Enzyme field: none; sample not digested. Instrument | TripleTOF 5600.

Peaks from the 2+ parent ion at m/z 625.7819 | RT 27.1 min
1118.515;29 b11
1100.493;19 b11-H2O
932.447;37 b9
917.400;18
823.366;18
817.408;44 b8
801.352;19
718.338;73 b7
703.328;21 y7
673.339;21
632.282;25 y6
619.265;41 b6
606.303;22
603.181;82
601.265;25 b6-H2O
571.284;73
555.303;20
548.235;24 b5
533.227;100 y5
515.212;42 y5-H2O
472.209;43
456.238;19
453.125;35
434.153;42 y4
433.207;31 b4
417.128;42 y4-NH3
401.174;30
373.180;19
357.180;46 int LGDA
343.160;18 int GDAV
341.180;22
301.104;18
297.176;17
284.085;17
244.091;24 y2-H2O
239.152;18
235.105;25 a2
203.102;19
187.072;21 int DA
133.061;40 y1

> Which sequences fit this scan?
FDLGDAVVDGEN
Match confidence: 99%

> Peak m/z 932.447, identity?
m/z 932.447, ion b9, the first 9 residues (FDLGDAVVD), charge 1+.

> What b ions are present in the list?
b4, b5, b6, b7, b8, b9 and b11.

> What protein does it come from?
CD99 antigen (CD99, P14209), residues 53 to 64.

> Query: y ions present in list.
y1, y4, y5, y6 and y7.